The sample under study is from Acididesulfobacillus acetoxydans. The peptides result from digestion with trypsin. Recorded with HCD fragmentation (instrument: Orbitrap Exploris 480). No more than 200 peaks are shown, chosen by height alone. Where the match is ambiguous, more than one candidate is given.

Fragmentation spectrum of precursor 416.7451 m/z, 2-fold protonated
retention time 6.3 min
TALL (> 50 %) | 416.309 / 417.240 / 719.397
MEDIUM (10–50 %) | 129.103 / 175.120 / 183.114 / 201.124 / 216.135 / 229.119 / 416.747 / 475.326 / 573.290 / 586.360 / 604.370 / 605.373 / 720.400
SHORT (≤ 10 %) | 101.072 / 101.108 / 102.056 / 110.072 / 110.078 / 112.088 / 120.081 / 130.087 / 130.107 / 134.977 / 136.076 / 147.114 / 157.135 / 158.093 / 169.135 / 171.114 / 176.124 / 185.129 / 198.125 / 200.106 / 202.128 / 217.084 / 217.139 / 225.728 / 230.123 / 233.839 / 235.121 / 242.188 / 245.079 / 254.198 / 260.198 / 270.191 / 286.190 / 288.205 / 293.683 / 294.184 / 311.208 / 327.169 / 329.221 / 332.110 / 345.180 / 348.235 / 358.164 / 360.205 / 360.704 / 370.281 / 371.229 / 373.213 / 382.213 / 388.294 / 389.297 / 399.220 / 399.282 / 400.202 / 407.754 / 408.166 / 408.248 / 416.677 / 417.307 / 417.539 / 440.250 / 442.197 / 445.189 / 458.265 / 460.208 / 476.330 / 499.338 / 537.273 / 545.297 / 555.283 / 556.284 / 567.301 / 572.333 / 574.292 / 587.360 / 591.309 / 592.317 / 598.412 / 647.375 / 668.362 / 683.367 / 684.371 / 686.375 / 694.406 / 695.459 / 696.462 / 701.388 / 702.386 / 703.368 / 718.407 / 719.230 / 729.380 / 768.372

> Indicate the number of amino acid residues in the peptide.
Length: 7 residues.

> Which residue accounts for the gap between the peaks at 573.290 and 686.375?
They sit 113.085 apart, and that matches leucine or isoleucine (L/I) (residue mass 113.084).

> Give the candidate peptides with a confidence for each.
1. LDESKLK | near certain

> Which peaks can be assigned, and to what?
ion	m/z
y(1)	147.114
y(2)	260.198
y(3)	388.294
y(4)	475.326
y(5)	604.370
y(6)	719.397
y(6)++	360.205
b(2)	229.119
b(3)	358.164
b(5)	573.290
b(6)	686.375
y(1)-H2O	129.103
y(1)-NH3	130.087
y(2)-H2O	242.188
y(3)-H2O	370.281
y(5)-H2O	586.360
y(5)-H2O++	293.683
y(6)-H2O	701.388
b(5)-H2O	555.283
b(6)-H2O	668.362
a(2)	201.124
a(5)	545.297
precursor++	416.747
internal SK-H2O	198.125
internal SK	216.135
internal ES	217.084
internal DE	245.079
internal SKL-H2O	311.208
internal ESK-H2O	327.169
internal SKL	329.221
internal DES	332.110
internal ESK	345.180
internal ESKL	458.265
internal DESK	460.208
immonium K	101.108
immonium E	102.056
y(1)-H2O 13C	130.107
a(2) 13C	202.128
internal SK 13C	217.139
b(2) 13C	230.123
y(5)-H2O++ 13C	294.184
y(6)++ 13C	360.704
y(3) 13C	389.297
y(4) 13C	476.330
b(5)-H2O 13C	556.284
b(5) 13C	574.292
y(5)-H2O 13C	587.360
y(5) 13C	605.373
y(6)-H2O 13C	702.386
y(6) 13C	720.400

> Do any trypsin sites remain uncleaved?
Cleavage did not occur after K5; the total is 1.